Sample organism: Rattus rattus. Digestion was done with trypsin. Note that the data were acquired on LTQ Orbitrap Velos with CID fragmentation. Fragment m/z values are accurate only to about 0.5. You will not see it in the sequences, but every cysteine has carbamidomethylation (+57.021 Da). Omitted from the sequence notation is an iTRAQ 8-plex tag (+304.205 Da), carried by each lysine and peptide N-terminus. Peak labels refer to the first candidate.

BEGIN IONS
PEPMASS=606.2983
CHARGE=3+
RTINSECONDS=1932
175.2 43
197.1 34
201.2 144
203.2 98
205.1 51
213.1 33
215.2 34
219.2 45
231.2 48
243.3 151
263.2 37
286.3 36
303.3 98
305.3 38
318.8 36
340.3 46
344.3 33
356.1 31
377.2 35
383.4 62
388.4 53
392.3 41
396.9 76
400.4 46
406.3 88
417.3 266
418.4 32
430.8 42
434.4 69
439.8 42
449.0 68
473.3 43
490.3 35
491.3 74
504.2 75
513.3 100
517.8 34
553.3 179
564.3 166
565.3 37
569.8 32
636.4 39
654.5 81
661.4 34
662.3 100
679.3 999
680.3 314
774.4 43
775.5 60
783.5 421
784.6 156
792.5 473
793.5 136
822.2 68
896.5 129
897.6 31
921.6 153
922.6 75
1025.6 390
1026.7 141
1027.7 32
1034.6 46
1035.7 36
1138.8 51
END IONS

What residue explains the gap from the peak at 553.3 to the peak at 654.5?
Subtraction gives 101.2, which matches the residue mass of threonine (T) (101.0).

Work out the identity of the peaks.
[(175.2, "y1"), (303.3, "y2"), (340.3, "y5^2+"), (396.9, "y6^2+"), (406.3, "b1"), (417.3, "y3"), (418.4, "y3 isotope"), (513.3, "b6^2+"), (517.8, "y8^2+"), (553.3, "b2"), (564.3, "y4"), (565.3, "y4 isotope"), (569.8, "b7^2+"), (636.4, "b3-H2O"), (654.5, "b3"), (661.4, "y5-H2O"), (662.3, "y5-NH3"), (679.3, "y5"), (680.3, "y5 isotope"), (774.4, "y6-H2O"), (775.5, "y6-NH3"), (783.5, "b4"), (784.6, "b4 isotope"), (792.5, "y6"), (793.5, "y6 isotope"), (896.5, "b5"), (897.6, "b5 isotope"), (921.6, "y7"), (922.6, "y7 isotope"), (1025.6, "b6"), (1026.7, "b6 isotope"), (1034.6, "y8"), (1035.7, "y8 isotope"), (1138.8, "b7")]

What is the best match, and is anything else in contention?
- TM(ox)TELEIDM(ox)NQR - good, 90%

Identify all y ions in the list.
y1, y2, y3, y4, y5, y6, y7 and y8.

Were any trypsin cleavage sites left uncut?
There are none.